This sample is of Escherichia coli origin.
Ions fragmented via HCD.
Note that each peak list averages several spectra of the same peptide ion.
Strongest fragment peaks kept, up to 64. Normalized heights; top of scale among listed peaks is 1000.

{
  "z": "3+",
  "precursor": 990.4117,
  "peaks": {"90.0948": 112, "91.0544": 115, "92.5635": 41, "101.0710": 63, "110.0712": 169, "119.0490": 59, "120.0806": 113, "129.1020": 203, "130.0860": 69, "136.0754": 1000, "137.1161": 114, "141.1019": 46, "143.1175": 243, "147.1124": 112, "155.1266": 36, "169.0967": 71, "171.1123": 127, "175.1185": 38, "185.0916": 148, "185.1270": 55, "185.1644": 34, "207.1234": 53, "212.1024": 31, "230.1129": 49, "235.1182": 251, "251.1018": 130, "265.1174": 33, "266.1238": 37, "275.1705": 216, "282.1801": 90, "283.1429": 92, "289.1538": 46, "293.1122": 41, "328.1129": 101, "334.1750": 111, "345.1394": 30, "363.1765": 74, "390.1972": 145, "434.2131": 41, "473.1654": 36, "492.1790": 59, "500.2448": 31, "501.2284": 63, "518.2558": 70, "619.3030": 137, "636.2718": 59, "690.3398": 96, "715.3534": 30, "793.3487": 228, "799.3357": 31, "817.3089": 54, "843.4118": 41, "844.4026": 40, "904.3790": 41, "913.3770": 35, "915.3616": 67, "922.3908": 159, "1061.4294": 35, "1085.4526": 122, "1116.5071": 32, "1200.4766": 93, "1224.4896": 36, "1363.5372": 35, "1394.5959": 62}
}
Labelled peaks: y1 = 147.1124; y3 = 275.1705; y4 = 390.1972; y5 = 518.2558; y6 = 619.3030; y7 = 690.3398; y8 = 793.3487; y9 = 922.3908; y10 = 1085.4526; y11 = 1200.4766; y12 = 1363.5372; b2 = 171.1123; b3 = 334.1750; b6 = 715.3534; b7 = 843.4118; b10 = 1116.5071; b12 = 1394.5959; y1-18 = 129.1020; y1-17 = 130.0860; y5-18 = 500.2448; y9-18 = 904.3790; a2 = 143.1175; PH-28 internal = 207.1234; TQ-18 internal = 212.1024; TQ internal = 230.1129; PH internal = 235.1182; YE-28 internal = 265.1174; HQ internal = 266.1238; YE internal = 293.1122; DPD internal = 328.1129; TQD internal = 345.1394; PHQ internal = 363.1765; PHQA internal = 434.2131; PHQASN[+0.9840] internal = 636.2718; Q immonium = 101.0710; H immonium = 110.0712; F immonium = 120.0806; Y immonium = 136.0754; b7 M+1 = 844.4026
Best hit: AVYFPHQASN[+0.9840]YDPDYDYECATQDGAK
Confidence in the match: 98%
Modified residues: deamidation on N10
Molecular formula: C131H177N31O47S
Calculated mass: 2968.2134 Da